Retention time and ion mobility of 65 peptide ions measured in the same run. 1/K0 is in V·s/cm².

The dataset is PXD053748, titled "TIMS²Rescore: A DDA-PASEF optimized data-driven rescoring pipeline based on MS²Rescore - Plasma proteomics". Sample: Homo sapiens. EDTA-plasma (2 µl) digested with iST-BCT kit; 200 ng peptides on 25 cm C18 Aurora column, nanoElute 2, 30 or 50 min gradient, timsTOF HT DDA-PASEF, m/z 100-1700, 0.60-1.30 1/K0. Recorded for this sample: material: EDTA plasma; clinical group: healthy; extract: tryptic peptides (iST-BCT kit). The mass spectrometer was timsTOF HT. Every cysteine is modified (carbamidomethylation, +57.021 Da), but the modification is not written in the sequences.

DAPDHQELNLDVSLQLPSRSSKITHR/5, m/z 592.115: 46.3 min, 1/K0 0.839
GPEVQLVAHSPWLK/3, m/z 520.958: 48.0 min, 1/K0 0.824
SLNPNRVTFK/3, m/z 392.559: 25.1 min, 1/K0 0.723
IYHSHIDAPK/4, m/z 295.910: 11.0 min, 1/K0 0.669
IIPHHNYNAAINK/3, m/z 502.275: 15.4 min, 1/K0 0.833
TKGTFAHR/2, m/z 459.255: 3.2 min, 1/K0 0.791
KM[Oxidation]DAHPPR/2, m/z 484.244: 1.5 min, 1/K0 0.793
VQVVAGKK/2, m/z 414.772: 6.4 min, 1/K0 0.783
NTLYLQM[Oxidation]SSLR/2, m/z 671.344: 39.1 min, 1/K0 0.978
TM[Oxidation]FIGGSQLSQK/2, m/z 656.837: 31.4 min, 1/K0 0.947
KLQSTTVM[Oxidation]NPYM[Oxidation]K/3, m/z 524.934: 19.0 min, 1/K0 0.808
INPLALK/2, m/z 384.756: 39.1 min, 1/K0 0.787
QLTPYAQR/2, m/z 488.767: 17.9 min, 1/K0 0.833
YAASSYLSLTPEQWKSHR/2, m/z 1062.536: 46.4 min, 1/K0 1.230
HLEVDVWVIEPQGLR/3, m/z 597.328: 51.2 min, 1/K0 0.887
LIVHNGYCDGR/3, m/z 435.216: 16.8 min, 1/K0 0.752
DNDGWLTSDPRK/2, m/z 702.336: 29.5 min, 1/K0 0.964
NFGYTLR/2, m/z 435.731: 33.9 min, 1/K0 0.822
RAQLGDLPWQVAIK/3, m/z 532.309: 49.8 min, 1/K0 0.850
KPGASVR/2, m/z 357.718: 1.5 min, 1/K0 0.725
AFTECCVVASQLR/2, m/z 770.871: 43.6 min, 1/K0 1.014
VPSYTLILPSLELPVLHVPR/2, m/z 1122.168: 52.3 min, 1/K0 1.250
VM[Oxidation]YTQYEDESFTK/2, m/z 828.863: 36.0 min, 1/K0 1.055
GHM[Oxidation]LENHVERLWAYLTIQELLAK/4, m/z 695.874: 51.6 min, 1/K0 0.963
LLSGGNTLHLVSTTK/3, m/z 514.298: 41.5 min, 1/K0 0.796
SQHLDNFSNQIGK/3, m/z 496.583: 25.9 min, 1/K0 0.783
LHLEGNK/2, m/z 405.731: 8.2 min, 1/K0 0.756
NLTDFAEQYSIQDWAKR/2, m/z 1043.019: 50.3 min, 1/K0 1.242
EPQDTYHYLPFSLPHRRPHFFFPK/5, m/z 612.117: 48.5 min, 1/K0 0.922
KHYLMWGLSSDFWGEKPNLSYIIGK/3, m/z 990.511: 51.4 min, 1/K0 1.064
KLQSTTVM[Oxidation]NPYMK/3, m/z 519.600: 25.6 min, 1/K0 0.830
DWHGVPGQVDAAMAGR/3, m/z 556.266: 45.1 min, 1/K0 0.786
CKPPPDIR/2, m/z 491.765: 9.4 min, 1/K0 0.877
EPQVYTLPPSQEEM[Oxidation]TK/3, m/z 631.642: 36.2 min, 1/K0 0.888
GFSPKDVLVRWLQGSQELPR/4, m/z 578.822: 51.6 min, 1/K0 0.807
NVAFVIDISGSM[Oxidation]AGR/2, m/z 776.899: 50.1 min, 1/K0 1.032
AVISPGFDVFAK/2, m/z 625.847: 50.8 min, 1/K0 0.953
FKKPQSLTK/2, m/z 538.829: 9.3 min, 1/K0 0.871
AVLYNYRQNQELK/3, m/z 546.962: 28.9 min, 1/K0 0.831
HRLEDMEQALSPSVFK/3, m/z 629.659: 47.3 min, 1/K0 0.904
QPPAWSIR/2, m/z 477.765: 34.3 min, 1/K0 0.836
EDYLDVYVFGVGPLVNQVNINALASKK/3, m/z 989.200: 52.1 min, 1/K0 1.051
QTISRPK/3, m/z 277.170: 6.0 min, 1/K0 0.655
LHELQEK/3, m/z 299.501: 7.2 min, 1/K0 0.631
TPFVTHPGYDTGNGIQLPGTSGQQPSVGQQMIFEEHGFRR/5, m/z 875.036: 48.8 min, 1/K0 1.079
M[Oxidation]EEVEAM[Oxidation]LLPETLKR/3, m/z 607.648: 46.5 min, 1/K0 0.893
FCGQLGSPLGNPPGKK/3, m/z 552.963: 35.8 min, 1/K0 0.891
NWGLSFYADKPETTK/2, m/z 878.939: 47.2 min, 1/K0 1.158
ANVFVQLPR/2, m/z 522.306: 46.9 min, 1/K0 0.865
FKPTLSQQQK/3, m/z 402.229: 15.2 min, 1/K0 0.752
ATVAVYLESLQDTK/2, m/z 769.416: 49.9 min, 1/K0 1.106
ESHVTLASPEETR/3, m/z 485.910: 19.8 min, 1/K0 0.801
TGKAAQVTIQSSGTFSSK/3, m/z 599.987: 25.2 min, 1/K0 0.847
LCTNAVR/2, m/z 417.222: 10.4 min, 1/K0 0.787
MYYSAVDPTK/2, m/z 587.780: 30.2 min, 1/K0 0.893
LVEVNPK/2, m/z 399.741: 16.0 min, 1/K0 0.781
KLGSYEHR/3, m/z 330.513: 5.8 min, 1/K0 0.677
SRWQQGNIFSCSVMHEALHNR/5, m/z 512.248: 45.9 min, 1/K0 0.806
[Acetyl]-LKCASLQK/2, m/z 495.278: 17.5 min, 1/K0 0.852
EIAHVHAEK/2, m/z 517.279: 6.1 min, 1/K0 0.863
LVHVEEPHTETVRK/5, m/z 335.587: 16.1 min, 1/K0 0.706
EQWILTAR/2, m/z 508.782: 45.0 min, 1/K0 0.880
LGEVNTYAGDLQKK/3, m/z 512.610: 29.9 min, 1/K0 0.826
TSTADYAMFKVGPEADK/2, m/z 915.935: 44.4 min, 1/K0 1.158
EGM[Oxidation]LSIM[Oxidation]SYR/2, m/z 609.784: 32.1 min, 1/K0 0.921